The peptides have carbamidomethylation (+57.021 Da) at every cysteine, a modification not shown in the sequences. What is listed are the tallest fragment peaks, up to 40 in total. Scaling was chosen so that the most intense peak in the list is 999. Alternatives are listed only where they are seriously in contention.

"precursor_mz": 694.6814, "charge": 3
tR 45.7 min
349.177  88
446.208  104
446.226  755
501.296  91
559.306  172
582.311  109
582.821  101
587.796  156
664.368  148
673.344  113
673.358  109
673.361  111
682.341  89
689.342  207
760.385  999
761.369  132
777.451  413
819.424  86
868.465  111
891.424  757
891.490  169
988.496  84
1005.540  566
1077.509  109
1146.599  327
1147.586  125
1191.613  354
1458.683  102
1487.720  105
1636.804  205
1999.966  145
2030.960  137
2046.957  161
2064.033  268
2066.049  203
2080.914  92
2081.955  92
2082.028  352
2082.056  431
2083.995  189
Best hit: KATSIYLNNWMSNIPDSK
Estimated probability: 0.99
Not ruled out: none found
Share of listed intensity explained: 62%
Backbone bonds with an ion: 11 of 17
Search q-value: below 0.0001
Protein's organism: Chryseobacterium nematophagum
Neutral mass: 2081.022 Da
Identified fragments:
mz,ion
349.177,y3
446.208,y8(2+)
446.226,y4
501.296,b5
559.306,y5
587.796,b10-NH3(2+)
664.368,b6
673.358,y6
760.385,y7
777.451,b7
891.424,y8
891.490,b8
988.496,b9-NH3
1005.540,b9
1077.509,y9
1191.613,b10
1636.804,b14
2082.028,prec

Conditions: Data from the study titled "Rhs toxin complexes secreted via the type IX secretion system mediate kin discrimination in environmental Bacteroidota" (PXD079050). Origin (species): Chryseobacterium nematophagum. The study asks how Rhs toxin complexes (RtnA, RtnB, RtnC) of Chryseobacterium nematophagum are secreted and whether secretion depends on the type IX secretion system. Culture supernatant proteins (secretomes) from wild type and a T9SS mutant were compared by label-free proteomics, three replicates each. Experimental condition: material: culture supernatant (secreted proteins); time: overnight culture; extract: TCA precipitation. The enzyme used for digestion was trypsin. The experiment used timsTOF HT as its mass spectrometer.